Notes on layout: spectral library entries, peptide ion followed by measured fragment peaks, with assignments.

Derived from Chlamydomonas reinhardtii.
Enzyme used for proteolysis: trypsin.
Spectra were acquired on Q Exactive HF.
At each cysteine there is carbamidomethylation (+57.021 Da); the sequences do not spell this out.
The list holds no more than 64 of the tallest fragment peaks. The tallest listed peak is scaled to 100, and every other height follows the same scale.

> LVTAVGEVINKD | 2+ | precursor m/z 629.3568
1045.553 / 100 = y10,
1028.546 / 100,
774.399 / 85 = y7,
873.465 / 79 = y8,
882.413 / 57,
1058.552 / 56,
185.165 / 34 = a2,
930.502 / 34,
1052.568 / 32,
753.372 / 30,
948.487 / 29,
991.494 / 28,
489.268 / 28 = y4,
788.412 / 26,
1017.515 / 25,
376.181 / 25 = y3,
944.511 / 23 = y9,
557.292 / 23,
288.202 / 22,
835.423 / 22,
129.102 / 22,
515.281 / 21,
744.418 / 21,
722.340 / 20,
832.422 / 20,
213.159 / 20 = b2,
136.076 / 19,
913.534 / 19,
762.367 / 18,
209.104 / 18,
826.428 / 18,
544.321 / 17,
272.152 / 17,
226.118 / 16,
588.334 / 16 = y5,
175.119 / 16,
286.140 / 15 = int VGE,
670.379 / 13 = b7,
733.335 / 13,
739.388 / 13,
675.390 / 13,
711.412 / 12,
367.235 / 12 = b4-H2O,
717.375 / 12 = y6,
700.336 / 12,
660.374 / 12,
262.139 / 12 = y2,
359.154 / 10 = y3-NH3,
147.113 / 10,
672.398 / 10,
204.133 / 10,
443.237 / 9,
385.247 / 9 = b4,
243.143 / 9 = int NK,
461.203 / 8,
201.124 / 8 = int VT,
110.072 / 8,
429.271 / 8,
342.167 / 8,
677.399 / 8,
290.161 / 7,
296.196 / 7 = b3-H2O,
120.081 / 7,
197.128 / 7
ID confidence: firm